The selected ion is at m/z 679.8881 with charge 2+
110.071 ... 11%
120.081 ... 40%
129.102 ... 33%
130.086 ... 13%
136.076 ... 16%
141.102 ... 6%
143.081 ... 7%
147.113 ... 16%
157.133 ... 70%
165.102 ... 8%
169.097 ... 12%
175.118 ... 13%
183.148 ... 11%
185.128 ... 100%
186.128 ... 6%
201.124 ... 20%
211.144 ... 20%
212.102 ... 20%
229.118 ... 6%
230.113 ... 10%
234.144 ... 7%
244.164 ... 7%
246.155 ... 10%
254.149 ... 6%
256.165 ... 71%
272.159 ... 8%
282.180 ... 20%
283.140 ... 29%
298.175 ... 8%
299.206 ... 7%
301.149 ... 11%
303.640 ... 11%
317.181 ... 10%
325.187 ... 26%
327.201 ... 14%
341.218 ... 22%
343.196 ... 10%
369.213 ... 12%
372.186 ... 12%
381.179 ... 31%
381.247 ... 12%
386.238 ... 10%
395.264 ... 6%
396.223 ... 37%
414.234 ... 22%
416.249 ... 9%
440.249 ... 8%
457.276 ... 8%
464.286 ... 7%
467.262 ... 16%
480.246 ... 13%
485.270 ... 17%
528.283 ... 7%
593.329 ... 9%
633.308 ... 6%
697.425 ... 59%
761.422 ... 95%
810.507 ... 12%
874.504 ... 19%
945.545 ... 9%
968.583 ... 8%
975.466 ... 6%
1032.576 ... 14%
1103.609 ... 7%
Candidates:
1) ALAASALPALVM(ox)SK, 0.99
Precursor error: -1.7 ppm
Intensity explained: 76%
Bonds covered: 11 of 13
Organism: Homo sapiens
Precursor neutral mass: 1357.762 Da
Order not fixed by the main ion series: A1-L2, P8-A9
Peaks accounted for:
110.071 ... 11% <unknown>
120.081 ... 40% <unknown>
129.102 ... 33% <y1-H2O>
130.086 ... 13% <y1-NH3>
136.076 ... 16% <unknown>
141.102 ... 6% <internal PA-CO>
143.081 ... 7% <internal AA>
147.113 ... 16% <y1>
157.133 ... 70% <a2>
165.102 ... 8% <unknown>
169.097 ... 12% <internal PA>
175.118 ... 13% <unknown>
183.148 ... 11% <internal LP-CO>
185.128 ... 100% <b2>
186.128 ... 6% <unknown>
201.124 ... 20% <unknown>
211.144 ... 20% <internal LP>
212.102 ... 20% <internal AAS-H2O>
229.118 ... 6% <unknown>
230.113 ... 10% <internal AAS>
234.144 ... 7% <y2>
244.164 ... 7% <unknown>
246.155 ... 10% <unknown>
254.149 ... 6% <internal SAL-H2O>
256.165 ... 71% <b3>
272.159 ... 8% <internal SAL>
282.180 ... 20% <internal ALP>
283.140 ... 29% <unknown>
298.175 ... 8% <unknown>
299.206 ... 7% <a4>
301.149 ... 11% <internal AASA>
303.640 ... 11% <unknown>
317.181 ... 10% <y3-CH4SO>
325.187 ... 26% <unknown>
327.201 ... 14% <b4>
341.218 ... 22% <unknown>
343.196 ... 10% <internal LAAS>
369.213 ... 12% <internal SALP>
372.186 ... 12% <unknown>
381.179 ... 31% <y3>
381.247 ... 12% <internal PALV>
386.238 ... 10% <a5>
395.264 ... 6% <internal LPAL>
396.223 ... 37% <b5-H2O>
414.234 ... 22% <b5>
416.249 ... 9% <y4-CH4SO>
440.249 ... 8% <unknown>
457.276 ... 8% <a6>
464.286 ... 7% <unknown>
467.262 ... 16% <b6-H2O>
480.246 ... 13% <y4>
485.270 ... 17% <b6>
528.283 ... 7% <internal PALVM(ox)>
593.329 ... 9% <y5>
633.308 ... 6% <unknown>
697.425 ... 59% <y7-CH4SO>
761.422 ... 95% <y7>
810.507 ... 12% <y8-CH4SO>
874.504 ... 19% <y8>
945.545 ... 9% <y9>
968.583 ... 8% <unknown>
975.466 ... 6% <unknown>
1032.576 ... 14% <y10>
1103.609 ... 7% <y11>

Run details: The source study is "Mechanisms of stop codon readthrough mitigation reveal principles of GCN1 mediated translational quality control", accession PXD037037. The study's record names Caenorhabditis elegans and Homo sapiens. Peptides were produced with trypsin as the protease. These are HCD spectra acquired on Q Exactive HF.